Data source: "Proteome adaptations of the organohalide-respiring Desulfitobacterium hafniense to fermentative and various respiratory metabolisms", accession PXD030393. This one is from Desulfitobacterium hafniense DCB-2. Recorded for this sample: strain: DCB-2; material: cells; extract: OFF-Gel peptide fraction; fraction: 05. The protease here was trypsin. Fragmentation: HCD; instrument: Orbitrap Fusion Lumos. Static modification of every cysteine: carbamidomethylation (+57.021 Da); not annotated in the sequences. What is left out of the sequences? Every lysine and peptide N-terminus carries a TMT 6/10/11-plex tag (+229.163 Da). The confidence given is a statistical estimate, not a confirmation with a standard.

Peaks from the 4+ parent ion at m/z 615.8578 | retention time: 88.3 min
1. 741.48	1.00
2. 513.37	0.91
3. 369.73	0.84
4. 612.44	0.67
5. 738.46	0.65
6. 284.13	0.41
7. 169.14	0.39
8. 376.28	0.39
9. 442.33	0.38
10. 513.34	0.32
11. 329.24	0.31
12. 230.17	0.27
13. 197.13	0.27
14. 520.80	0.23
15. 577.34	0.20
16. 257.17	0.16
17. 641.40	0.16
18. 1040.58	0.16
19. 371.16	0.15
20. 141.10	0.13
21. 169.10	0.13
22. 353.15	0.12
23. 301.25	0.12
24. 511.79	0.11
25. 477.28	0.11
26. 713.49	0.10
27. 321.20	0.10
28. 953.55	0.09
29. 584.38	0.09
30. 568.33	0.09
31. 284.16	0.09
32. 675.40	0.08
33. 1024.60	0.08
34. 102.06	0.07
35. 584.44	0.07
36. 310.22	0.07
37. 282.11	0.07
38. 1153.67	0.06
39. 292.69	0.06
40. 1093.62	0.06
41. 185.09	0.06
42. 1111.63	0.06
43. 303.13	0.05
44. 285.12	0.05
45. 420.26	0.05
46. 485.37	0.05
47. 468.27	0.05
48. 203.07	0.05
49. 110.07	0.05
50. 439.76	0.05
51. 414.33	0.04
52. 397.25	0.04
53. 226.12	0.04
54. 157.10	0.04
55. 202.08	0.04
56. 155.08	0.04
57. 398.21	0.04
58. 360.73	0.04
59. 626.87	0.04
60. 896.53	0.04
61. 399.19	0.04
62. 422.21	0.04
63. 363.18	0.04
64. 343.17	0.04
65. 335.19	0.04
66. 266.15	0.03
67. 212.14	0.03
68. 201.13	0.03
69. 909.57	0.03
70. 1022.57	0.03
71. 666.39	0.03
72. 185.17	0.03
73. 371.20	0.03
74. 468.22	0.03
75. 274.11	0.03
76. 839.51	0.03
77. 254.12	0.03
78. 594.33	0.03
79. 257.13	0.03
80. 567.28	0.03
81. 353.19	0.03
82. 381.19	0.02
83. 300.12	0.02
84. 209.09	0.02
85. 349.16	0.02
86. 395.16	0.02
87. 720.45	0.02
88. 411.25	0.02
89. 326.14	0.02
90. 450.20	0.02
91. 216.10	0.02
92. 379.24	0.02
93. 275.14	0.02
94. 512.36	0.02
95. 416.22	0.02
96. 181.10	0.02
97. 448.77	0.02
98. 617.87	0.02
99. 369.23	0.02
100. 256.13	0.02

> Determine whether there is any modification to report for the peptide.
No, none.

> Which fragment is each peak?
376.28  y1
513.34  y2
257.17  y2++
584.38  y3
292.69  y3++
641.40  y4
321.20  y4++
738.46  y5
369.73  y5++
839.51  y6
420.26  y6++
896.53  y7
448.77  y7++
953.55  y8
477.28  y8++
1040.58  y9
520.80  y9++
1153.67  y10
577.34  y10++
626.87  y11++
675.40  y12++
329.24  b1
442.33  b2
513.37  b3
612.44  b4
741.48  b5
909.57  b7
1024.60  b8
1111.63  b9
411.25  y6-H2O++
439.76  y7-H2O++
468.27  y8-H2O++
1022.57  y9-H2O
511.79  y9-H2O++
568.33  y10-H2O++
617.87  y11-H2O++
666.39  y12-H2O++
1093.62  b9-H2O
301.25  a1
414.33  a2
485.37  a3
584.44  a4
713.49  a5
141.10  internal PA-CO
155.08  internal PG
157.10  internal SP-CO
169.10  internal PA
169.14  internal PV-CO
185.09  internal SP
197.13  internal PV
201.13  internal LS
202.08  internal SGG
203.07  internal DS
216.10  internal GGT
226.12  internal PGA
256.13  internal GTP
266.15  internal SPV-H2O
274.11  internal ADS
282.11  internal DSP-H2O
284.13  internal PAD
284.16  internal SPV
300.12  internal DSP
303.13  internal SGGT
310.22  internal PVL
363.18  internal PGAH
371.16  internal PADS
397.25  internal SPVL
399.19  internal DSPV
468.22  internal PADSP
567.28  internal PADSPV
102.06  imm E
110.07  imm H
230.17  whole tag

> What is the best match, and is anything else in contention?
{"VIAVEPADSPVLSGGTPGAHK": "secure, 99%"}

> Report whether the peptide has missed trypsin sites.
None present.

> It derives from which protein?
cysteine synthase (Dhaf_1149, B8G0Z3), residues 202 to 222.

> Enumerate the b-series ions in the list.
b1, b2, b3, b4, b5, b7, b8 and b9.

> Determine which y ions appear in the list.
y1, y2, y3, y4, y5, y6, y7, y8, y9, y10, y11 and y12.